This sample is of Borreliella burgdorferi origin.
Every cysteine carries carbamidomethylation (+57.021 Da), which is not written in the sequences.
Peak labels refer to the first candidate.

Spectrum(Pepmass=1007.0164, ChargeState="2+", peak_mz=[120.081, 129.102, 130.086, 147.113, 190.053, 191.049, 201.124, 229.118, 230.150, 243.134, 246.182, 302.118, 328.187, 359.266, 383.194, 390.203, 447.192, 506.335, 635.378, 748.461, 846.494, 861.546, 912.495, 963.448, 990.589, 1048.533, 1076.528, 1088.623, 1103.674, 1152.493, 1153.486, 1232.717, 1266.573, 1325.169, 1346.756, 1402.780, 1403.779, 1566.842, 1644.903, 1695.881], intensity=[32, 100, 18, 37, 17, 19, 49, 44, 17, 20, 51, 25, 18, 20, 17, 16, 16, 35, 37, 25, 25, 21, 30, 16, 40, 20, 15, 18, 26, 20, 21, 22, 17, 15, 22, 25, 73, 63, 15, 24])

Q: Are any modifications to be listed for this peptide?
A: Yes, acetylation on the N-terminus and oxidation on M1.

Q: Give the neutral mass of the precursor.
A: Applying (m/z − 1.00728) × 2 yields 2012.018 Da.

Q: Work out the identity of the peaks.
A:
ion	m/z
y1 +K	147.113
y2 +V	246.182
y3 +I	359.266
y4 +F	506.335
y5 +E	635.378
y6 +I	748.461
y7 +L	861.546
y8 +E	990.589
y9 +I	1103.674
y10 +E	1232.717
y11 +N	1346.756
y12 +G	1403.779
y13 +Y	1566.842
y14 +E	1695.881
y15^2 +K	912.495
b1 +(+42.01)-M(+15.99)	190.053
b3 +KE	447.192
b9	1152.493
y1-H2O	129.102
y1-NH3	130.086
b3-CH4SO	383.194
int EI	243.134
int IEF	390.203
imm. F	120.081
b9 13C	1153.486

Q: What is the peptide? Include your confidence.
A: (+42.01)-M(+15.99)KEYGNEIELIEFIVK
Chance of being right: 0.99

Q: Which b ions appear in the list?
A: b1, b3 and b9.

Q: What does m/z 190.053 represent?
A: The identity of the m/z 190.053 peak is b1: the first residue (M), charge 1+.

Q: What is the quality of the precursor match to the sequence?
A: Theoretical m/z 1007.0161; mass error +0.3 ppm.

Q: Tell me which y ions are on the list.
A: y1, y2, y3, y4, y5, y6, y7, y8, y9, y10, y11, y12, y13, y14 and y15.